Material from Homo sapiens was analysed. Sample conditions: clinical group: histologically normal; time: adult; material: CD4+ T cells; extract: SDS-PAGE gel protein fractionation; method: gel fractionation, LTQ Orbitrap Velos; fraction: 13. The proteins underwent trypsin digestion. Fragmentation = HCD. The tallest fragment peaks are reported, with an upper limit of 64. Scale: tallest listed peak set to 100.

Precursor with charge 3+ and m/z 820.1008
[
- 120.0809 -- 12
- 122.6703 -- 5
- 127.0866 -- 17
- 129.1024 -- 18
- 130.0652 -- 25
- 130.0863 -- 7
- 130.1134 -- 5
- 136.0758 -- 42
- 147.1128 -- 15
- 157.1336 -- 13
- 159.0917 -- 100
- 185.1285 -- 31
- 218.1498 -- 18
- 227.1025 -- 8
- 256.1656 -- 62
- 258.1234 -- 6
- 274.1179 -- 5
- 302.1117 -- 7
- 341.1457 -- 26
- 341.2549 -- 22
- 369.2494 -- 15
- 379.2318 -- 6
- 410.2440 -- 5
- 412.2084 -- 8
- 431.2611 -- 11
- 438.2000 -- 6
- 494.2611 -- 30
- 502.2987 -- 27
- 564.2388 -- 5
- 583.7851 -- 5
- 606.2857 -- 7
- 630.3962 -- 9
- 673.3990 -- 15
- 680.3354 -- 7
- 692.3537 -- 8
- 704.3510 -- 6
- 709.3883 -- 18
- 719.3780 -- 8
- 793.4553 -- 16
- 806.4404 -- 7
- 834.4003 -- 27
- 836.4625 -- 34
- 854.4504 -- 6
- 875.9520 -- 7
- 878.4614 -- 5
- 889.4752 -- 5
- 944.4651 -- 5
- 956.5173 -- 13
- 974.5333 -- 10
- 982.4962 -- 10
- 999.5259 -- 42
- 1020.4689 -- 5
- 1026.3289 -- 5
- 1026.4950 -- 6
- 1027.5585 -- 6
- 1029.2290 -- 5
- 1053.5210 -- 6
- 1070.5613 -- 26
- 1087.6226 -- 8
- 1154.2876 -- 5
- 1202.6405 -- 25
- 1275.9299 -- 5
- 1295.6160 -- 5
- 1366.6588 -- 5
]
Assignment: LAALPENPPAIDWAYYK[Carbamyl]ANVAK (99%)
Molecular formula: C115H172N28O32; Matched intensity: 74%; Source protein: ATP synthase peripheral stalk subunit d, mitochondrial (ATP5PD, O75947); Location: 42-63; Organism: Homo sapiens; Precursor neutral mass: 2457.281 Da; Order taken from the database: L1-A2, P5-N7, P9-A10, N19-V20
Matched peaks: [(147.1128, "y1"), (218.1498, "y2"), (431.2611, "y4"), (502.2987, "y5"), (673.3990, "y6"), (836.4625, "y7"), (999.5259, "y8"), (1070.5613, "y9"), (185.1285, "b2"), (256.1656, "b3"), (369.2494, "b4"), (709.3883, "b7"), (806.4404, "b8"), (974.5333, "b10"), (1087.6226, "b11"), (1202.6405, "b12"), (129.1024, "y1-H2O"), (130.0863, "y1-NH3"), (982.4962, "y8-NH3"), (956.5173, "b10-H2O"), (157.1336, "a2"), (341.2549, "a4"), (227.1025, "internal PE"), (258.1234, "internal WA"), (274.1179, "internal DW-CO"), (302.1117, "internal DW"), (341.1457, "internal PEN"), (379.2318, "internal PPAI"), (438.2000, "internal PENP"), (494.2611, "internal PPAID"), (606.2857, "internal PENPPA"), (680.3354, "internal PPAIDW"), (136.0758, "Y immonium"), (159.0917, "W immonium")]